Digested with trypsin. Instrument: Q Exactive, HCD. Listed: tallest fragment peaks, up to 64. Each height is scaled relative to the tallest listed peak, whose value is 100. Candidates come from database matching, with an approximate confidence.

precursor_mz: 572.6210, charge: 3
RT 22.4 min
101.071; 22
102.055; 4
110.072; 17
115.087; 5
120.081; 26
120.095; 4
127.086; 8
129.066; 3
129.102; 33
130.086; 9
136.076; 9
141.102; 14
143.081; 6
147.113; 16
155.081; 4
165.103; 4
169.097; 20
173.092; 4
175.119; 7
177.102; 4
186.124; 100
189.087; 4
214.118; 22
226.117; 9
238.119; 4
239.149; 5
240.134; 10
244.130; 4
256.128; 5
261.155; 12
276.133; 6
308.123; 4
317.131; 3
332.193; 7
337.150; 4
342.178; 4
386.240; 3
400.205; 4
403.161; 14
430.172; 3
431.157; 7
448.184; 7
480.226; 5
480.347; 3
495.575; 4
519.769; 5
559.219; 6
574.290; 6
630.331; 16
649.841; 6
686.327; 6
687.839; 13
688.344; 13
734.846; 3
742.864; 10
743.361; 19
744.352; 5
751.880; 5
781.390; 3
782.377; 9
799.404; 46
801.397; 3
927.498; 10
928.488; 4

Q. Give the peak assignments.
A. {"imm Q": 101.071, "imm F": 120.081, "y1-H2O": 129.102, "y1-NH3": 130.086, "y1": 147.113, "a2": 186.124, "b2": 214.118, "internal PQ": 226.117, "y2-NH3": 244.130, "y2": 261.155, "internal FQ": 276.133, "y3": 332.193, "b3": 342.178, "y7 2+": 400.205, "internal QN[Deamidated]GF": 448.184, "y9-NH3 2+": 519.769, "y5": 574.290, "y11 2+": 630.331, "y12 2+": 687.839, "y12 2+ 13C": 688.344, "y13-NH3 2+": 743.361, "y7-NH3": 782.377, "y7": 799.404, "y14 2+": 801.397, "y8": 927.498}

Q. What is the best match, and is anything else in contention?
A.
1. NVQN[Deamidated]GFQKPQNQANK: 98%

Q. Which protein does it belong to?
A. Protein KRI1 homolog (CG5645, Q9VTU0), residues 719 to 733.